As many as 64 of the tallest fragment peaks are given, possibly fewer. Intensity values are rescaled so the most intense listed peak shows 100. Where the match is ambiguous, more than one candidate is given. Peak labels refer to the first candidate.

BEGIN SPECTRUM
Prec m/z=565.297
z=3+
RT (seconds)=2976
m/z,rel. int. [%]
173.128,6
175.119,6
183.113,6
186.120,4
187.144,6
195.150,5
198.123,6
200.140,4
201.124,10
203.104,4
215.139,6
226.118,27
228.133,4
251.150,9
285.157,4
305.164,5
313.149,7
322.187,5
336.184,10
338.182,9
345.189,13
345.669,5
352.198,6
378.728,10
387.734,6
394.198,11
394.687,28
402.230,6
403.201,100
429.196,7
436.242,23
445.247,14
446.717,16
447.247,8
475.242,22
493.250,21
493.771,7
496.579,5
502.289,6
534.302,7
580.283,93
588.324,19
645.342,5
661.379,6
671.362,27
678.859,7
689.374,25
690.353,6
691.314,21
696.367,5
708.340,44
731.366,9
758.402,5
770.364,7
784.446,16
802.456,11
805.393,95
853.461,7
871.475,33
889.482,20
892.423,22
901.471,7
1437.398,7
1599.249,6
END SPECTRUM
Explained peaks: 175.119 (y1 +R); 322.187 (y2 +F); 493.250 (y4 +GN); 580.283 (y5 +S); 708.340 (y6 +Q); 805.393 (y7 +P); 403.201 (y7^2+); 892.423 (y8 +S); 446.717 (y8^2+); 678.859 (y12^2+); 201.124 (b2 +LS); 338.182 (b3 +H); 475.242 (b4 +H); 588.324 (b5 +L); 689.374 (b6 +T); 345.189 (b6^2+); 802.456 (b7 +I); 889.482 (b8 +S); 445.247 (b8^2+); 493.771 (b9^2+ +P); 305.164 (y2-17); 691.314 (y6-17); 345.669 (y6-18^2+); 394.198 (y7-18^2+); 394.687 (y7-17^2+); 183.113 (b2-18); 671.362 (b6-18); 336.184 (b6-18^2+); 784.446 (b7-18); 871.475 (b8-18); 436.242 (b8-18^2+); 173.128 (a2); 447.247 (a4); 661.379 (a6); 187.144 (internal LT-28); 198.123 (internal PQ-28); 215.139 (internal LT); 226.118 (internal PQ); 251.150 (internal HL); 313.149 (internal SPQ); 352.198 (internal HLT)
Match: LSHHLTISPQSGNFR
Probability: 0.99
Modifications: none
Formula: C74H116N24O22
Explained intensity: 86%
Backbone bonds with an ion: 12 of 14
Protein: Polyadenylate-binding protein-interacting protein 1 (PAIP1, Q9H074)
Residues: 225-239
Organism: Homo sapiens
Peptide ends: one end was not made by the enzyme
Residues whose order the peaks leave open: L1-S2, G12-N13

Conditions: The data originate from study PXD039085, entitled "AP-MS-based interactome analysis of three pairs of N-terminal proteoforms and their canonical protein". Source organism: Homo sapiens. Proteolysis: trypsin. Which instrument and fragmentation? Q Exactive HF and HCD.